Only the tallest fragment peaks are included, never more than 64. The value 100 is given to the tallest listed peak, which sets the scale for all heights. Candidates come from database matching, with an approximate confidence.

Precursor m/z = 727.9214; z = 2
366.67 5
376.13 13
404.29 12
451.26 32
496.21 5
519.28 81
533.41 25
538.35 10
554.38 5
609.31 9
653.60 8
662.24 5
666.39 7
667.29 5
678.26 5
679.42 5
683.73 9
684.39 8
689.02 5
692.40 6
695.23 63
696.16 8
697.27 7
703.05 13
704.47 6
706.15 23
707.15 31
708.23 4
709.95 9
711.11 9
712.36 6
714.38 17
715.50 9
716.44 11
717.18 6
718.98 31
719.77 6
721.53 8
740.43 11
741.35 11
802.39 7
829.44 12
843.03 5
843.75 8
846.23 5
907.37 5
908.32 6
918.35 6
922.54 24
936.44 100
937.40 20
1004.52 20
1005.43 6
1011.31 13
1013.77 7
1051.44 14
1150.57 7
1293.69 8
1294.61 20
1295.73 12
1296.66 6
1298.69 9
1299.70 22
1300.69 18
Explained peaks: 376.13 = a1, 404.29 = b1, 451.26 = y1, 519.28 = b2, 718.98 = precursor-H2O(2+), 740.43 = y4, 802.39 = b5, 936.44 = y6, 937.40 = y6 13C, 1004.52 = b7, 1005.43 = b7 13C, 1051.44 = y7
Interpretation: (+304.21)-VDPVSSDK(+304.21)
Reliability: 95%
Modifications: a TMTpro tag on the N-terminus and a TMTpro tag on K8; Mass error: +0.6 ppm; Explained intensity: 38%; Observed mass: 1453.828 Da

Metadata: Source organism: Homo sapiens. Sample conditions: strain: neuroblastoma cell line expressing inducible ALK-BirA*; material: cells; extract: streptavidin pull-down of biotinylated proteins. The proteins were cleaved with trypsin. Peptides were fragmented with CID and the spectra were recorded on Orbitrap Fusion Lumos. The fragment scans are low resolution (about ±0.5 m/z).